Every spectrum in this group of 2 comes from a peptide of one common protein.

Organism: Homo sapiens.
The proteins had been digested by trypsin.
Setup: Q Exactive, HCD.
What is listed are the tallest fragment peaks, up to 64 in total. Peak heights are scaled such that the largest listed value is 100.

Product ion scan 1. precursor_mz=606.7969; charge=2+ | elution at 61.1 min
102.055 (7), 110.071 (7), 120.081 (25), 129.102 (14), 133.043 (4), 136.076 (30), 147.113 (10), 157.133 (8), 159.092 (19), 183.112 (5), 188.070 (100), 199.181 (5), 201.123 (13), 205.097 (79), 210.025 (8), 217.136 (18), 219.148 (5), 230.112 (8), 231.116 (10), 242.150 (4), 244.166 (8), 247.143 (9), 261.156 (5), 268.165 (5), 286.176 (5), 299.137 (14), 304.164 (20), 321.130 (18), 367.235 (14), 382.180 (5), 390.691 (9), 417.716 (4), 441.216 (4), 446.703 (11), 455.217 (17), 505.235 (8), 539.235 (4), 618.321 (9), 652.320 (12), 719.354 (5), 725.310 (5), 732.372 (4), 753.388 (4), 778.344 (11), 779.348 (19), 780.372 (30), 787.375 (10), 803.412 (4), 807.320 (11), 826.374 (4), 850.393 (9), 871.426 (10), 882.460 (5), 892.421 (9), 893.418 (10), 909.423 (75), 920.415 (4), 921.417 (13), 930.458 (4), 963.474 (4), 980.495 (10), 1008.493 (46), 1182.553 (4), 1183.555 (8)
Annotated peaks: 205.097 y1 | 304.164 y2 | 242.150 b3 | 539.235 b5 | 652.320 b6 | 780.372 b7 | 390.691 b7^2 | 909.423 b8 | 455.217 b8^2 | 1008.493 b9 | 382.180 b7-NH3^2 | 446.703 b8-NH3^2 | 157.133 a2 | 980.495 a9 | 102.055 imm. E | 110.071 imm. H | 133.043 imm. C(cam) | 159.092 imm. W
Suggested sequence: ALGHC[Carbamidomethyl]LQEVW, 0.99

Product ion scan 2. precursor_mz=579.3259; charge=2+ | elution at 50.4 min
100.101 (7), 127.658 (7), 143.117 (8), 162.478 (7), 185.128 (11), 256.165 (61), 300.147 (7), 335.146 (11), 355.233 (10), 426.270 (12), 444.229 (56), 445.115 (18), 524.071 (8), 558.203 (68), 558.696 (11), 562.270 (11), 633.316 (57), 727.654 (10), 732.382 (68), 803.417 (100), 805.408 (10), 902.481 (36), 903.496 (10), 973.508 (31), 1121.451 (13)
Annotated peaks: 335.146 y2 | 562.270 y4 | 633.316 y5 | 732.382 y6 | 803.417 y7 | 902.481 y8 | 973.508 y9 | 185.128 b2 | 256.165 b3 | 355.233 b4 | 426.270 b5
Suggested sequence: ALAVAVAQVC[Carbamidomethyl]R, 0.99

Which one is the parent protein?
Pulmonary surfactant-associated protein B (SFTPB, P07988).

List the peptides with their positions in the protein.
ALGHCLQEVW (51-60), ALAVAVAQVCR (226-236).

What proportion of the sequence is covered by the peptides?
covered=21; length=381 residues; coverage=6%